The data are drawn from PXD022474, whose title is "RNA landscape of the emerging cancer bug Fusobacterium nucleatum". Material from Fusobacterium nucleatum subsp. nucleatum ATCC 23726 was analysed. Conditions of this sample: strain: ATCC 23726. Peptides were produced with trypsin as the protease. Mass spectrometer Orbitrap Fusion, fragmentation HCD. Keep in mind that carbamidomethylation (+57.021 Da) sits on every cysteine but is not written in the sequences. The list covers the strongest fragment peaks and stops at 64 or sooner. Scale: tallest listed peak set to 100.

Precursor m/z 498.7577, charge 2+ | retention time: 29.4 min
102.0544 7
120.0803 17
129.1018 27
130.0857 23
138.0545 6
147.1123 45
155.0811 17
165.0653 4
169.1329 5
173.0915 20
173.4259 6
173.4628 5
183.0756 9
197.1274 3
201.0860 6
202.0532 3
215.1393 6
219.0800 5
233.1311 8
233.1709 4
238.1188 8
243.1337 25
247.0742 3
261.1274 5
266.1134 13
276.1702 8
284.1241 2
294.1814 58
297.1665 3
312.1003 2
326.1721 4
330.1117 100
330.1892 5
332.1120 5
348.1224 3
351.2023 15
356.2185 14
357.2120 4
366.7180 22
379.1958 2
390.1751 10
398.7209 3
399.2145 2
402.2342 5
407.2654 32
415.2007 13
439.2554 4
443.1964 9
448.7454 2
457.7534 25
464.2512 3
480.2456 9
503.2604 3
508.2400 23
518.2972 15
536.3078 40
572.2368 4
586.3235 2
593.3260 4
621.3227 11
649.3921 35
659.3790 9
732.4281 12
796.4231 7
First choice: EAM(ox)IELFK (very weak, 35%); EAM(ox)LELFK (very weak, 30%); EAM(ox)IEIFK (very weak, 30%)
The I/L forms fit the peaks equally well.
Fragment matches, taking the likeliest candidate:
102.0544: a1
120.0803: immonium F
129.1018: y1-H2O
130.0857: y1-NH3
147.1123: y1
173.0915: a2
183.0756: b2-H2O
201.0860: b2
215.1393: int IE-CO
219.0800: int AM(ox)
233.1311: int M(ox)I-CO
243.1337: int IE
261.1274: int M(ox)I
276.1702: y2-H2O
284.1241: b3-CH4SO
294.1814: y2
330.1117: b3-H2O
348.1224: b3
356.2185: int IEL
366.7180: y6-CH4SO^2
398.7209: y6^2
407.2654: y3
443.1964: b4-H2O
518.2972: y4-H2O
536.3078: y4
572.2368: b5-H2O
649.3921: y5
732.4281: y6-CH4SO
796.4231: y6